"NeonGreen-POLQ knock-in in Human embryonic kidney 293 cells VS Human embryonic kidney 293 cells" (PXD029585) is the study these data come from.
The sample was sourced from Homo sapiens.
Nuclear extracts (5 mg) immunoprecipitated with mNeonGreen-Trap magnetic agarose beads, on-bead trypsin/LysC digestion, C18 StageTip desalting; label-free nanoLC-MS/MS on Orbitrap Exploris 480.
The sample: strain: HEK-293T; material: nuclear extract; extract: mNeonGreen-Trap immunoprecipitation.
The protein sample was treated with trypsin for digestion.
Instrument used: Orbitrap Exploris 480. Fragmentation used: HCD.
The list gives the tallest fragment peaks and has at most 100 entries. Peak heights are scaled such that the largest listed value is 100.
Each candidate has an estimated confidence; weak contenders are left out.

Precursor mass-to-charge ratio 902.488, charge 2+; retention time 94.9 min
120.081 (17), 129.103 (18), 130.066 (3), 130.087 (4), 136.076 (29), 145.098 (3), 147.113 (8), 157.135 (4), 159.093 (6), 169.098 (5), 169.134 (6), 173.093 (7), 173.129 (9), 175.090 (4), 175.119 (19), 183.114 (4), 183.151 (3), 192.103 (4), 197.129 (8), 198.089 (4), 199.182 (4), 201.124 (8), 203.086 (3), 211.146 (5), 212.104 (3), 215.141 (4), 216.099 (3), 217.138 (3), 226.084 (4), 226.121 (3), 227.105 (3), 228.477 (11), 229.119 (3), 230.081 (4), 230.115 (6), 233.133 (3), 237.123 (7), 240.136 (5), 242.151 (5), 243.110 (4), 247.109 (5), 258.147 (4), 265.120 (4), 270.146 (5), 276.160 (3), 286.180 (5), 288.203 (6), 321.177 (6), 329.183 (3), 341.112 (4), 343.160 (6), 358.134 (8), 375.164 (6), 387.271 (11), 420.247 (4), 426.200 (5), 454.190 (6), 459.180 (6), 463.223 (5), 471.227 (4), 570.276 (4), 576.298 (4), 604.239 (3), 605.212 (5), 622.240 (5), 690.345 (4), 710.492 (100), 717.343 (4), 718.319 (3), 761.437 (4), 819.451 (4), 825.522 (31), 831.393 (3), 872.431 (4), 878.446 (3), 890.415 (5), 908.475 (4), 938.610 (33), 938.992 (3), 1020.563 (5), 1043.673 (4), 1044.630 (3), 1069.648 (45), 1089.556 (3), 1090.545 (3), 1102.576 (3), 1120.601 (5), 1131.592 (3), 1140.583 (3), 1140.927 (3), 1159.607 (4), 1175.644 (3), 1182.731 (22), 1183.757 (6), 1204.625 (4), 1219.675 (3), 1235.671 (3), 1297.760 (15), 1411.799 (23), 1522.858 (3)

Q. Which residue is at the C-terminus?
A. Arginine, R.

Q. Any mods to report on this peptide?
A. No, nothing to report.

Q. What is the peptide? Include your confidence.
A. YTQNDLMIDPLIVLR (firm)

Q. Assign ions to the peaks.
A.
136.08 immonium Y
175.12 y1
183.15 internal-PL-CO
201.12 internal-DL-CO
211.15 internal-PL
212.10 internal-TQ-H2O
229.12 internal-DL
230.12 internal-TQ
237.12 a2
243.11 internal-QN
247.11 b2-H2O
265.12 b2
288.20 y2
343.16 internal-NDL
358.13 internal-QND
375.16 b3-H2O
387.27 y3
604.24 b5-H2O
622.24 b5
710.49 y6
761.44 y13-H2O++
825.52 y7
938.61 y8
1069.65 y9
1182.73 y10
1297.76 y11
1411.80 y12

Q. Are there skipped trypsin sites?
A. Zero.

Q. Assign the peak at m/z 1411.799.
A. m/z 1411.799 is assigned as y12, that is, the last 12 residues (NDLMIDPLIVLR), charge 1+.